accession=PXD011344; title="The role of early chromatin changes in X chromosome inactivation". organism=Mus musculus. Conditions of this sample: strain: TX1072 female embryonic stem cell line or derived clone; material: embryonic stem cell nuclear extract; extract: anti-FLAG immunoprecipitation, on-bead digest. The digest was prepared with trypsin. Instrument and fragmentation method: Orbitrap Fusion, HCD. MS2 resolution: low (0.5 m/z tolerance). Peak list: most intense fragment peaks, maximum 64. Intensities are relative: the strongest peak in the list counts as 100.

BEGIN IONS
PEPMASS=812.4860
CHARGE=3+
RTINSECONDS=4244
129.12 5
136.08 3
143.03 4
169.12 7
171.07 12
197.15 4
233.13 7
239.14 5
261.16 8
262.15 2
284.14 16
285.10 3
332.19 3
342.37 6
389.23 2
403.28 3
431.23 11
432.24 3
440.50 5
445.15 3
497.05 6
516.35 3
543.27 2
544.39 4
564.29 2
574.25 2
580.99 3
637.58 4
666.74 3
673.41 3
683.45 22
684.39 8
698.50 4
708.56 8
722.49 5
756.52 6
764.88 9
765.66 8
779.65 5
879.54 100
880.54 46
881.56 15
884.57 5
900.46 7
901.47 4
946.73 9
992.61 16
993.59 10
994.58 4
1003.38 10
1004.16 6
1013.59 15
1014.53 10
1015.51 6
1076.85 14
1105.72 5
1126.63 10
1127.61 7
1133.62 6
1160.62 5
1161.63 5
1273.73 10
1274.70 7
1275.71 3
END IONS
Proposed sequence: VAIFIEKTKDGQILPVPNVVVR
Estimated probability: 0.90
Alternatives: none
Modified residues: none | Calculated monoisotopic mass: 2434.4312 Da | Matched intensity: 63% | Species: Mus musculus | Measured neutral mass: 2434.436 Da | Order not fixed by the main ion series: V1-A2, K7-Q12, P15-V16, P17-R22
Assigned peaks: y8 at 879.54; y8 iso1 at 880.54; y6 at 683.45; y9 at 992.61; b3 at 284.14; b9-NH3 at 1013.59; y19^2 at 1076.85; b2 at 171.07; b4 at 431.23; y12-NH3 at 1273.73; b9-NH3 iso1 at 1014.53; y18^2 at 1003.38; y9 iso1 at 993.59; y17^2 at 946.73; y6 iso1 at 684.39; y12-NH3 iso1 at 1274.70; y6^2 at 342.37; b8-H2O at 884.57; b13^2 at 722.49; y10 at 1105.72; b5 at 544.39; b6 at 673.41; a4 at 403.28; b4 iso1 at 432.24